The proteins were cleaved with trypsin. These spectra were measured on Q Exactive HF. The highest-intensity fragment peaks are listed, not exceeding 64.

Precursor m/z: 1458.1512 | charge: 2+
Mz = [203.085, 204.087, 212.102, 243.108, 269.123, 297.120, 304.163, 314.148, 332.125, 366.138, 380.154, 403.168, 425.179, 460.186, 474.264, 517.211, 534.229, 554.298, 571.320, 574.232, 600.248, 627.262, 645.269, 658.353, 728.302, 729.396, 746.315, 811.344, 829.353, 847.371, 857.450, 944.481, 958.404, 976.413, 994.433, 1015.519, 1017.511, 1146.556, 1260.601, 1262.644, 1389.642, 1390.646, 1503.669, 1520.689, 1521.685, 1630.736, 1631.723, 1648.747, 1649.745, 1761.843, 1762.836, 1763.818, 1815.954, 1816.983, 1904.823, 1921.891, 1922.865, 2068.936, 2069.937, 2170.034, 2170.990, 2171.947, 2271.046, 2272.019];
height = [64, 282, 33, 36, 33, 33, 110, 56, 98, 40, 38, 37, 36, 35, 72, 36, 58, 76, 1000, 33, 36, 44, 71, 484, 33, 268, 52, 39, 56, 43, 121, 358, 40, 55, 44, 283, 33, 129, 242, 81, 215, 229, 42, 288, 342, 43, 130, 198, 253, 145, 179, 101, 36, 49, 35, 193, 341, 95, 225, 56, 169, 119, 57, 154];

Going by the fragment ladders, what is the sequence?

For the precursor at m/z 1458.1512 in charge state 2+, the neutral mass is 2914.288 Da.

The y series is read from the C-terminus and starts from water plus a proton (19.018):
y2 304.163: +285.145 = a gap that fits E + R, or V + W (order open)
y4 474.264: +170.101 = a gap that fits A + V, or G + L/I (order open)
y5 571.320: +97.056 = P
y6 658.353: +87.033 = S
y7 729.396: +71.043 = A
y8 857.450: +128.054 = Q
y9 944.481: +87.031 = S
y10 1015.519: +71.038 = A
y11 1146.556: +131.037 = M
y12 1260.601: +114.045 = N
y13 1389.642: +129.041 = E
y14 1520.689: +131.047 = M
y15 1648.747: +128.058 = Q
y16 1761.843: +113.096 = L/I
y18 2068.936: +307.093 = a gap that fits C(+57.02) + F (order open)
y20 2271.046: +202.110 = possibly T + T
Last y -> MH+ (whole peptide): 644.25 = a gap that this step does not resolve

b series, read from the N-terminus, starting from a proton (1.007):
b2 203.085: +202.078 = a gap that fits A + M, or D + S, or T + T (order open)
b3 332.125: +129.040 = E
b4 403.168: +71.043 = A
b5 460.186: +57.018 = G
b6 517.211: +57.025 = G
b7 645.269: +128.058 = Q
b8 746.315: +101.046 = T
b9 847.371: +101.056 = T
b10 994.433: +147.062 = F

The complement of y 1761.843 lies 160.03 from b 994.433: C(+57.02)

The steps fix [202.078]EAGGQTTFC(cam)LQMENMASQASP[170.101][285.145], where a mass stands for residues that they leave open. L is written for L/I.

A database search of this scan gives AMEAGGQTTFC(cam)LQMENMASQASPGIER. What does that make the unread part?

AM accounts for the 202.078 gap (calc. 202.078).
GI accounts for the 170.101 gap (calc. 170.106).
ER accounts for the 285.145 gap (calc. 285.144).
Total: 2914.272 Da calculated, 2914.288 Da from the precursor.

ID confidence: 90%
Fragment matches: b2 at 203.085; internal GGQ at 243.108; y2 at 304.163; internal AGGQ at 314.148; b3 at 332.125; b4 at 403.168; b5 at 460.186; y4 at 474.264; b6 at 517.211; y5-NH3 at 554.298; y5 at 571.320; b7-H2O at 627.262; b7 at 645.269; y6 at 658.353; b8-H2O at 728.302; y7 at 729.396; b8 at 746.315; b9-H2O at 829.353; b9 at 847.371; y8 at 857.450; y9 at 944.481; b10-H2O at 976.413; b10 at 994.433; y10 at 1015.519; y11 at 1146.556; y12 at 1260.601; y13 at 1389.642; y13 isotope at 1390.646; y14-NH3 at 1503.669; y14 at 1520.689; y14 isotope at 1521.685; y15-H2O at 1630.736; y15-NH3 at 1631.723; y15 at 1648.747; y15 isotope at 1649.745; y16 at 1761.843; y16 isotope at 1762.836; y17-NH3 at 1904.823; y18 at 2068.936; y18 isotope at 2069.937; y20 at 2271.046